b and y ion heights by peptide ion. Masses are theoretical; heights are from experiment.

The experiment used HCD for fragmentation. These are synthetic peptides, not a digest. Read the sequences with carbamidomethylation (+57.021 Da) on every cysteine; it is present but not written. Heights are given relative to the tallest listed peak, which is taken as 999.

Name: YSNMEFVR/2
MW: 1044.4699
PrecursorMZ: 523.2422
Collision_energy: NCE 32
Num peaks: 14
175.119 218 y1
251.103 249 b2
274.187 78 y2
341.173 17 y5²⁺
365.146 117 b3
398.195 9 y6²⁺
421.256 359 y3
441.711 4 y7²⁺
496.186 13 b4
550.298 528 y4
625.229 4 b5
681.339 463 y5
795.382 994 y6
882.414 999 y7

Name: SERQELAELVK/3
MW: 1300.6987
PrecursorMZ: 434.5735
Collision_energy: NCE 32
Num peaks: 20
147.113 377 y1
187.095 16 b3²⁺
217.082 86 b2
246.181 339 y2
251.124 43 b4²⁺
280.176 8 y5²⁺
315.646 148 b5²⁺
359.265 262 y3
372.188 21 b6²⁺
373.183 181 b3
488.308 266 y4
501.242 277 b4
543.319 116 y9²⁺
559.345 762 y5
607.841 70 y10²⁺
630.284 999 b5
672.429 143 y6
743.368 128 b6
814.405 65 b7
943.448 44 b8

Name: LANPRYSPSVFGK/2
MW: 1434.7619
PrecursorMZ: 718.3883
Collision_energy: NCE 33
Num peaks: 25
147.113 387 y1
185.128 136 b2
204.134 999 y2
299.171 55 b3
351.203 988 y3
450.271 78 y4
493.756 88 b9²⁺
537.303 43 y5
543.291 23 b10²⁺
552.325 57 b5
569.306 133 y10²⁺
626.328 107 y11²⁺
634.356 121 y6
661.846 100 y12²⁺
715.389 22 b6
721.388 22 y7
802.421 220 b7
884.451 46 y8
986.505 560 b9
1085.574 872 b10
1137.605 114 y10
1232.642 367 b11
1251.648 59 y11
1289.664 221 b12
1322.685 14 y12